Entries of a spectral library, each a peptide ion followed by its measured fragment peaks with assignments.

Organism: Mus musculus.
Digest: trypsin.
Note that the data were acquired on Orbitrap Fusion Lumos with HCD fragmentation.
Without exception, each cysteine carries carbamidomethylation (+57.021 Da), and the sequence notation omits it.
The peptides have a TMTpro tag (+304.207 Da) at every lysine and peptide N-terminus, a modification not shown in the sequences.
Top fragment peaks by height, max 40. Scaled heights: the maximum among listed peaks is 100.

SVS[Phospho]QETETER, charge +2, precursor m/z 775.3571
152.056|18,
175.119|40 y_1,
178.371|21,
230.170|14,
304.161|8 y_2,
305.214|12 intact tag,
388.182|6 y_3-17,
392.246|16 b_1,
405.209|19 y_3,
491.314|7 b_2,
560.336|8 b_3-98,
587.359|7,
635.299|15 y_5,
717.361|9,
725.934|20,
726.368|98 precursor-98(2+),
734.938|7,
735.373|38,
817.437|8 b_5-98,
887.467|7,
892.401|10 y_7,
905.475|7,
961.422|9 y_8-98,
1060.491|7 y_9-98,
1147.527|6,
1222.569|8,
1273.581|11,
1278.593|15,
1279.591|23,
1290.595|18,
1291.592|41,
1294.605|19,
1294.732|7,
1295.608|36,
1295.741|8,
1296.610|51,
1296.735|9,
1297.611|100,
1309.602|12,
1315.621|15
Est. probability: 99%

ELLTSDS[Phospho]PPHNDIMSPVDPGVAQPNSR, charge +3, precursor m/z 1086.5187
110.071|4 imm(H),
136.076|3,
138.055|11,
152.057|5,
168.065|6,
175.119|5 y_1,
178.368|5,
178.375|5,
204.086|6,
230.170|5,
241.082|4,
305.214|6 intact tag,
323.225|4,
388.288|4,
434.257|9 b_1,
451.320|11,
456.219|4 y_4-17,
473.247|7 y_4,
547.341|6 b_2,
548.372|4,
551.309|5,
561.241|4 internal PPHND,
660.425|12 b_3,
668.364|6,
672.341|4 y_6,
682.363|4 b_10-98(2+),
739.383|4 b_11-98(2+),
761.472|6 b_4,
796.897|16 b_12-98(2+),
848.504|3 b_5,
853.438|5 b_13-98(2+),
908.458|6 y_9-17,
925.484|100 y_9,
963.532|7 b_6,
988.560|4,
1032.552|13 b_7-98,
1203.547|3,
1236.632|10 y_12,
1323.663|8 y_13,
1454.703|5 y_14
Est. probability: 99%